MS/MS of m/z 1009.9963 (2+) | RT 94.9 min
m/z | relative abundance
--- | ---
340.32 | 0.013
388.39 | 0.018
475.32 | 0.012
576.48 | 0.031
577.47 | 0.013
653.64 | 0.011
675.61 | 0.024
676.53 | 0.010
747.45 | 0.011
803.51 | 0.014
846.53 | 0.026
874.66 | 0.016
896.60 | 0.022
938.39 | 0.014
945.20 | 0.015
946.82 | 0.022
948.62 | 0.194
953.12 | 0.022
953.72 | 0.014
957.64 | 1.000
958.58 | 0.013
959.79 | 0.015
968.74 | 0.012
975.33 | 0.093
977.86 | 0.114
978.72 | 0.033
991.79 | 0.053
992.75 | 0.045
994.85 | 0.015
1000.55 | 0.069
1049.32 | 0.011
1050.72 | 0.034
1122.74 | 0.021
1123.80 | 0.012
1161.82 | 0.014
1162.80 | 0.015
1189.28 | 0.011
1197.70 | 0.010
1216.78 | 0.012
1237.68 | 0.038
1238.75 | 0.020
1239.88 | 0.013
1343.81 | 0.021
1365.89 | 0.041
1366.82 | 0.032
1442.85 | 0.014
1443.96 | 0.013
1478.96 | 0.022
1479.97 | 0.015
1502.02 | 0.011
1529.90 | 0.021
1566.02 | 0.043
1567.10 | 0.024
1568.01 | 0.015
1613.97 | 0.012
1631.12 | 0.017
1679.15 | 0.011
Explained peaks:
  576.48 y6
  675.61 y7 +V
  975.33 y10 +TAQ
  1122.74 y11 +M[+15.9949]
  1237.68 y12 +D
  1365.89 y13 +Q
  1478.96 y14 +I
  1566.02 y15 +S
  953.12 y18 2+ +PEI
  896.60 b8
  1343.81 b12
  957.64 y10-H2O
  1000.55 prec-H2O 2+
  577.47 y6 isotope
  676.53 y7 isotope
  1123.80 y11 isotope
  1238.75 y12 isotope
  1366.82 y13 isotope
  1479.97 y14 isotope
  1567.10 y15 isotope
Sequence: IPEISIQDM[+15.9949]TAQVTSPSGK picked at isotope +1, probability 0.90
PTMs: oxidation on M9; Chemical formula: C85H144N22O32S; Intensity explained: 63%; Backbone bonds with an ion: 9 of 18; Protein match: Filamin-A (FLNA, P21333); Residues: 2166-2184; Organism: Homo sapiens

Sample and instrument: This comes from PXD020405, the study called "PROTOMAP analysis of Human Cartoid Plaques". The sample under study is from Homo sapiens. Sample conditions: material: carotid atherosclerotic plaque tissue; clinical group: carotid atherosclerosis; method: SDS-PAGE in-gel tryptic digest, label-free LC-MS/MS; fraction: gel band 4. The peptides come from proteins digested with trypsin. Fragmentation | CID. Fragment masses are of low resolution, good to about 0.5 m/z.